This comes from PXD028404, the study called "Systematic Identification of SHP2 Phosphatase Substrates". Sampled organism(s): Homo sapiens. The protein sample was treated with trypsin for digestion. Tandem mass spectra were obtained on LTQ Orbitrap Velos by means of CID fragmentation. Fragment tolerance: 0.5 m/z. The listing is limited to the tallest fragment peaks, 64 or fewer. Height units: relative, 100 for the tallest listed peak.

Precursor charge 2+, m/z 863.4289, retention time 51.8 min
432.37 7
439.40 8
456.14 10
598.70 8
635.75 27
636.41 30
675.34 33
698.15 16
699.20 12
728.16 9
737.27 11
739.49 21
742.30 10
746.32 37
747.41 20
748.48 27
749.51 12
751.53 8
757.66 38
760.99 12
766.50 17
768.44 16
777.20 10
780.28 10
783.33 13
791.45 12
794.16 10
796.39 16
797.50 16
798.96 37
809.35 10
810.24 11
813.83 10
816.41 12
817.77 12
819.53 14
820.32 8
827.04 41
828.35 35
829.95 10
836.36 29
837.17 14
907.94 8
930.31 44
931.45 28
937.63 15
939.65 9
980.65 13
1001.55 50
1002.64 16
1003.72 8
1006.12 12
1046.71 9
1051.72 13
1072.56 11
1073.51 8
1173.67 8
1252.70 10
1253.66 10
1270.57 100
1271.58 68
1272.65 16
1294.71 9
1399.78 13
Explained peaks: 432.37 [y4], 675.34 [y5 +Y(+79.97)], 746.32 [y6 +A], 930.31 [y8 +AL], 1001.55 [y9 +A], 1072.56 [y10 +A], 1173.67 [y11 +T], 1270.57 [y12 +P], 635.75 [y12^2+], 1399.78 [y13 +E], 757.66 [y14^2+ +N], 456.14 [b4], 796.39 [b8], 980.65 [b10 +AL], 1051.72 [b11 +A], 1294.71 [b12 +Y(+79.97)], 768.44 [a8], 747.41 [y6 iso1], 931.45 [y8 iso1], 1002.64 [y9 iso1], 1073.51 [y10 iso1], 1271.58 [y12 iso1]
Best match: VINEPTAAALAY(+79.97)GLDK
Probability: 99%
Modified residues: phosphorylation on Y12
Chemical formula: C74H121N18O27P
Calculated mass: 1724.8386 Da
Share of listed intensity explained: 49%
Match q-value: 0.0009
From protein: Stress-70 protein, mitochondrial (HSPA9, P38646)
Protein positions: 219-234